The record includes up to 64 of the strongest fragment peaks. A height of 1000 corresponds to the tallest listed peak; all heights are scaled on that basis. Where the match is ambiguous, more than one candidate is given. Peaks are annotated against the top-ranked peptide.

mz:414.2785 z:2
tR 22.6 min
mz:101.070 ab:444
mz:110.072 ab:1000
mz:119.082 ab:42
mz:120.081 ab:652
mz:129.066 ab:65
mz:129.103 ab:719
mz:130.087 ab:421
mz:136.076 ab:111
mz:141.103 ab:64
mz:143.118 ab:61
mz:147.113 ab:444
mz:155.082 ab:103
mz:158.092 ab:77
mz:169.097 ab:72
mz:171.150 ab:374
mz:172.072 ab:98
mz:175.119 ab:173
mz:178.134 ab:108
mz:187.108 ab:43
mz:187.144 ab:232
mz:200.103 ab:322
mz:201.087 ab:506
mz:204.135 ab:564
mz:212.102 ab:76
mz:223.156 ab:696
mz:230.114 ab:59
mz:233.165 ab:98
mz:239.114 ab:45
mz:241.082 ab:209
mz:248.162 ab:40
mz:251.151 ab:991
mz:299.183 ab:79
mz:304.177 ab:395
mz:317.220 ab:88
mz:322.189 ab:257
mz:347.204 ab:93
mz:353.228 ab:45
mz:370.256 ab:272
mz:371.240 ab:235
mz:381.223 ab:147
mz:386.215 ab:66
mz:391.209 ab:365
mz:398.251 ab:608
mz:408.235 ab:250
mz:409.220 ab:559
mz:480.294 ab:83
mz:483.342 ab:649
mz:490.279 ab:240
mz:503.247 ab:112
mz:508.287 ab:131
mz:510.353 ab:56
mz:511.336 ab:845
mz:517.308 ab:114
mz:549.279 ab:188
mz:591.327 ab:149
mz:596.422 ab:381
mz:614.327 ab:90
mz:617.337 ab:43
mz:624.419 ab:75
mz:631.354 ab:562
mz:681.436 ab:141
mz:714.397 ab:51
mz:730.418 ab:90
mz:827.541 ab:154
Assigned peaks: y1 = 147.113 | y2 = 204.135 | y3 = 317.220 | b3 = 299.183 | b4 = 398.251 | b5 = 511.336 | b6 = 624.419 | b7 = 681.436 | y1-H2O = 129.103 | y1-NH3 = 130.087 | y2-NH3 = 187.108 | b4-NH3 = 381.223 | a4 = 370.256 | a5 = 483.342 | a6 = 596.422
Plausible peptides: {"RAAVILGK": "very likely", "RAAVLLGK": "long shot"}
PTMs: none
Formula: C37H70N12O9
Precursor mass error: +4.3 ppm
Explained intensity: 33%

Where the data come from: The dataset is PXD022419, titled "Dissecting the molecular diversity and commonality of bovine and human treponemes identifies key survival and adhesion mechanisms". The sample: organism: Treponema sp. T19; material: cell pellet. Digest: trypsin. Mass spectrometer used: Q Exactive.